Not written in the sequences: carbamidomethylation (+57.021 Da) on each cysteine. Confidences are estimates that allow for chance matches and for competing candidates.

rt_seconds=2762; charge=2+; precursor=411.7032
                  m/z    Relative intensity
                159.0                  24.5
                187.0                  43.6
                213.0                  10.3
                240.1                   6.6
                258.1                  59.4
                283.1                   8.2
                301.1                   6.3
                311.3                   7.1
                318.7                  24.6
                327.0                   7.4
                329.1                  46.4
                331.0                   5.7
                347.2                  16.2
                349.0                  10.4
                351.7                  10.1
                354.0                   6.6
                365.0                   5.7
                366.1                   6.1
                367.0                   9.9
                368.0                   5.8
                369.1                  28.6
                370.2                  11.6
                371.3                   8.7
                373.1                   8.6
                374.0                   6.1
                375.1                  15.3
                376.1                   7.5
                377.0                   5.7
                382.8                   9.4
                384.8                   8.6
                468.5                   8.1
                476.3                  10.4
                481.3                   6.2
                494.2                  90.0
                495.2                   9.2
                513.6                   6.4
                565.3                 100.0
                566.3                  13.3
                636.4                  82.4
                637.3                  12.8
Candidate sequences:
* DAAAFKAE: secure, 99%
Molecular formula: C36H55N9O13
Calculated mass: 821.3919 Da
Bonds covered: 4 of 7
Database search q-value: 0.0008
Neutral mass: 821.392 Da
Order not shown by the fragments: D1-A2, K6-E8
Peak labels:
a2	159.0
b2	187.0
b3-H2O	240.1
b3	258.1
y5(2+)	283.1
a4	301.1
b4-H2O	311.3
y6(2+)	318.7
b4	329.1
y3	347.2
b5 or y4-H2O	476.3
y4	494.2
y4+i	495.2
y5	565.3
y5+i	566.3
y6	636.4
y6+i	637.3

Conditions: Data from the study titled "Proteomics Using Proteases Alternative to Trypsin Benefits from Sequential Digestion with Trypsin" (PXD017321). The sample under study is from Schizosaccharomyces pombe OY26. Experimental condition: strain: oy26; material: whole cell lysate; extract: in-gel digest with AspN. Digestion protease: Asp-N. Instrument: LTQ Orbitrap Elite; fragmentation: CID. The fragment scans are low resolution (about ±0.5 m/z).